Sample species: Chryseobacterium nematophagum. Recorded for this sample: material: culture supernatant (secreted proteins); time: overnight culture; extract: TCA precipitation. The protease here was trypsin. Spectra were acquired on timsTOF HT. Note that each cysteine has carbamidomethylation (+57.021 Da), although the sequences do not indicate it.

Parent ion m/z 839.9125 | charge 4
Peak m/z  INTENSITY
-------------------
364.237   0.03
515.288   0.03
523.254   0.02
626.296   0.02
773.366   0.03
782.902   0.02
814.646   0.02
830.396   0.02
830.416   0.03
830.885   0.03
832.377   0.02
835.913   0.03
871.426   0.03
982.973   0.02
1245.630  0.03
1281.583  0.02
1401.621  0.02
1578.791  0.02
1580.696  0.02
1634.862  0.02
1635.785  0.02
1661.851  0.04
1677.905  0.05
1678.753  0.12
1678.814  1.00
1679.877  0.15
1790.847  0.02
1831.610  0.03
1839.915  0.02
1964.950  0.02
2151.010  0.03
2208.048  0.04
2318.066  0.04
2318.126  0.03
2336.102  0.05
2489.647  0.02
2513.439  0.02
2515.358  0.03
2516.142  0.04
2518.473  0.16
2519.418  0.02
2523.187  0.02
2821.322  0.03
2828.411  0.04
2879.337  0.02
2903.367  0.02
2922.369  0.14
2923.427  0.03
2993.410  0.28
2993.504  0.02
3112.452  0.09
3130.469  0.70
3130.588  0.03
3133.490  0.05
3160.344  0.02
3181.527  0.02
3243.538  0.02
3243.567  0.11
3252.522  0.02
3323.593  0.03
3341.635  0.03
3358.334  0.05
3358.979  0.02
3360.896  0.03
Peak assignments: y8²⁺ at 523.254, y15 at 1790.847, y23 at 2821.322, y24 at 2922.369, y25 at 2993.410, y26 at 3130.469, y27 at 3243.538, b3 at 364.237, b16 at 1839.915, y26-H2O at 3112.452, b22-NH3 at 2523.187, b25-H2O at 2879.337, prec²⁺ at 1678.814
What it could be:
1. IIHATNIFRENQESGELIMDNNDLERER - very likely, 90%
Formula: C140H226N44O50S; Theoretical neutral mass: 3355.6215 Da; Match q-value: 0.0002; Protein match: Large ribosomal subunit assembly factor BipA (typA, A0A3M7TIZ1); Species: Chryseobacterium nematophagum; Measured neutral mass: 3355.621 Da